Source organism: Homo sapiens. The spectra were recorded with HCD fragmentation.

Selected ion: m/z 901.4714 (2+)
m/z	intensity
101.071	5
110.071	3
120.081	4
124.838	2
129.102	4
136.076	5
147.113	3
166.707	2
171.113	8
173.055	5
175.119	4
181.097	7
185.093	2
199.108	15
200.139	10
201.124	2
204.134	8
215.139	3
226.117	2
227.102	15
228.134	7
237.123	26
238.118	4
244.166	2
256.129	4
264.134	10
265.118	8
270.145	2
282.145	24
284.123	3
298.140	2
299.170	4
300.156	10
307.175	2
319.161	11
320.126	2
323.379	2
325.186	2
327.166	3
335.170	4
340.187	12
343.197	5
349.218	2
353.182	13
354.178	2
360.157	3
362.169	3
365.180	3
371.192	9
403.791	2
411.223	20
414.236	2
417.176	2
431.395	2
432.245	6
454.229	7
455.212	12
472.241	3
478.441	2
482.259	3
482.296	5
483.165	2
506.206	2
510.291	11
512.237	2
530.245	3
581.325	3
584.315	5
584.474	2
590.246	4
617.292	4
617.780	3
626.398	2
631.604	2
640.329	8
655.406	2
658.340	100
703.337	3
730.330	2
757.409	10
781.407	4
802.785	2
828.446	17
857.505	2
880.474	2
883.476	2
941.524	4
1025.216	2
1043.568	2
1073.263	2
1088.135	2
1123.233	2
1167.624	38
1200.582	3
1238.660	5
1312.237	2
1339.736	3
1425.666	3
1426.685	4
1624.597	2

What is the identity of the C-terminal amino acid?
It is lysine (K).

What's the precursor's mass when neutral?
Subtract 1.00728 from the m/z and multiply the result by 2: 1800.928 Da.

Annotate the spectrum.
129.102 y1-H2O, 136.076 Imm-Y, 147.113 y1, 171.113 internal AV, 173.055 internal DG, 181.097 internal PT-H2O, 199.108 internal PT, 204.134 y2, 227.102 internal PE, 237.123 a2, 265.118 b2, 270.145 internal TAP, 282.145 internal PTT-H2O, 298.140 internal APE, 300.156 internal PTT, 319.161 y3, 340.187 internal PEI, 362.169 b3, 371.192 internal PTTA, 411.223 internal APEI, 414.236 y4-H2O, 432.245 y4, 455.212 internal PELD, 510.291 internal PEIAV, 512.237 internal PELDG, 584.315 y11^2, 617.292 b6-H2O, 640.329 y6-H2O, 658.340 y6, 757.409 y7, 828.446 y8, 941.524 y9, 1167.624 y11, 1238.660 y12

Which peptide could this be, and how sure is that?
{"TYPTTAPEIAVPELDGK": "firm"}